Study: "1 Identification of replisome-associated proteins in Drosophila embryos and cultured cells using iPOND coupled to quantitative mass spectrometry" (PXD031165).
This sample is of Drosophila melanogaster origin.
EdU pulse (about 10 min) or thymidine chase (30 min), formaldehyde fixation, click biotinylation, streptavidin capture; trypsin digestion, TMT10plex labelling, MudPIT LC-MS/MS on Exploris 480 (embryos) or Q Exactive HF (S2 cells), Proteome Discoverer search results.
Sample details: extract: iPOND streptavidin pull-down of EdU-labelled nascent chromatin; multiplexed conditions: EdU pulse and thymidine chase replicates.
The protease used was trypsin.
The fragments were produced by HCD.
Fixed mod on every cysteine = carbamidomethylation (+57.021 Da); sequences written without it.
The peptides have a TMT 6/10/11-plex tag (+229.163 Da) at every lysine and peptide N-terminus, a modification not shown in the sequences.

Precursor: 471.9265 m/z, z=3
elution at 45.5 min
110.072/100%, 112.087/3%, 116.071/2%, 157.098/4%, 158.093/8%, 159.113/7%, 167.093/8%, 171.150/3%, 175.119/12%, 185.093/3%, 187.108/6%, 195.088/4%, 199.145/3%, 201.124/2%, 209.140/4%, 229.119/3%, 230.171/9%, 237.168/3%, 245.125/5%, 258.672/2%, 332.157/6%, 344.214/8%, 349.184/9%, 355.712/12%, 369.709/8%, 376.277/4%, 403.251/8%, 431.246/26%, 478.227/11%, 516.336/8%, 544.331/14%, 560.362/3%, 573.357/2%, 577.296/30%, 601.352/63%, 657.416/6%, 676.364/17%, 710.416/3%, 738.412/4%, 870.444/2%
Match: NSIGHVVESSR
ID confidence: 99%
Alternatives: none in contention
Modifications: only the fixed ones; Precursor mass error: +0.1 ppm; Bond coverage: 9 of 10; Source protein: KAT8 regulatory NSL complex subunit 2 (dgt1, A0A0B4LHU7); Location: 177-187; Species: Drosophila melanogaster; Precursor neutral mass: 1412.758 Da; Residues whose order the peaks leave open: none
Peak identities: 110.072 imm H; 112.087 imm R-NH3; 158.093 y1-NH3; 167.093 int GH-CO; 171.150 int VV-CO; 175.119 y1; 195.088 int GH; 199.145 int VV; 201.124 int SI; 229.119 int VE; 230.171 intact tag; 245.125 y2-NH3; 332.157 y3-NH3; 344.214 b1; 349.184 y3; 369.709 b5++; 403.251 a2; 431.246 b2; 478.227 y4; 516.336 a3; 544.331 b3; 573.357 a4; 577.296 y5; 601.352 b4; 676.364 y6; 710.416 a5; 738.412 b5; 870.444 y8